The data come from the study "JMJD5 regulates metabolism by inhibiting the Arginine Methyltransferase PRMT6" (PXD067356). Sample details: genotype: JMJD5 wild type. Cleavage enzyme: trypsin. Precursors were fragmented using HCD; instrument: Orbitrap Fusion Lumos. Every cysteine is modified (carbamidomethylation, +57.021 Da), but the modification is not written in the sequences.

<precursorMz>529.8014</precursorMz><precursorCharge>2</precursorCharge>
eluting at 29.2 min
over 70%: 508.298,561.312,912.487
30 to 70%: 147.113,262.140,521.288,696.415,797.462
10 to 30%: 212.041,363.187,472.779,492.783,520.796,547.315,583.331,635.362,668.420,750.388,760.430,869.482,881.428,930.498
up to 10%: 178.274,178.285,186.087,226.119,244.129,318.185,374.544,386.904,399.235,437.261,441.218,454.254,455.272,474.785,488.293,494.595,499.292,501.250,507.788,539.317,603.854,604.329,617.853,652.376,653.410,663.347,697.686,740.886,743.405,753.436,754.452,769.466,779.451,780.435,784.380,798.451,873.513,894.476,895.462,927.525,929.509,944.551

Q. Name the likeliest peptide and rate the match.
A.
1) (carb)-AALRQITDK: 90%

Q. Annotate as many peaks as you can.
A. [(147.113, "y1"), (186.087, "b2"), (244.129, "y2-H2O"), (262.140, "y2"), (363.187, "y3"), (399.235, "b7(2+)"), (437.261, "y7(2+)"), (455.272, "b4"), (472.779, "y8(2+)"), (520.796, "parent-H2O(2+)"), (521.288, "parent-NH3(2+)"), (583.331, "b5"), (604.329, "y5"), (668.420, "a6"), (696.415, "b6"), (743.405, "y6-NH3"), (760.430, "y6"), (769.466, "a7"), (779.451, "b7-H2O"), (780.435, "b7-NH3"), (797.462, "b7"), (873.513, "y7"), (894.476, "b8-H2O"), (895.462, "b8-NH3"), (912.487, "b8"), (927.525, "y8-NH3"), (944.551, "y8")]

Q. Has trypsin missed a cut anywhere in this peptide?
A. Yes, 1; the enzyme did not cut after R4.

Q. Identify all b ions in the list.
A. b2, b4, b5, b6, b7 and b8.

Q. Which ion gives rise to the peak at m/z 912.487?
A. Assignment for m/z 912.487: b8, i.e. the first 8 residues (AALRQITD), charge 1+.

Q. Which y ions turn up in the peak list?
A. y1, y2, y3, y5, y6, y7 and y8.